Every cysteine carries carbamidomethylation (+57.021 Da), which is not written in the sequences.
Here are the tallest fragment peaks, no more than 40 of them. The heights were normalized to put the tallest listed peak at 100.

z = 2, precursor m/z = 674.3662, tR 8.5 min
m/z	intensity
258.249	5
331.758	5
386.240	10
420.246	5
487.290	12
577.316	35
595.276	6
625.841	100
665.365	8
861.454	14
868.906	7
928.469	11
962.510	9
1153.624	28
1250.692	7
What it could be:
  PPPKGAPTDTPAAK, 0.90
Molecular formula: C60H98N16O19; Monoisotopic mass: 1346.7194 Da; Intensity explained: 89%; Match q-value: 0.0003; Order taken from the database: P3-K4, G5-D9, P11-K14
Peak labels: 386.240 [y4], 487.290 [y5], 577.316 [y12^2], 625.841 [y13^2], 665.365 [parent-H2O^2], 861.454 [b9], 928.469 [y10], 962.510 [b10], 1153.624 [y12], 1250.692 [y13]

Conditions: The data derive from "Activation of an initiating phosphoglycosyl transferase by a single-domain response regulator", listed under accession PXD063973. The sample analysed here came from Myxococcus xanthus DK 1622. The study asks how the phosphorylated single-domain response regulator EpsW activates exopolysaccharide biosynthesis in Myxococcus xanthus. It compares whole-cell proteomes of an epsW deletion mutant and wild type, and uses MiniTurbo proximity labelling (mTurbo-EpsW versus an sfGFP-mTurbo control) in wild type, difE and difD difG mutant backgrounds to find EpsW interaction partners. Sample conditions: strain: DK1622 background; material: cells. Proteins were proteolysed with trypsin. Fragmentation: HCD; instrument: Orbitrap Exploris 480.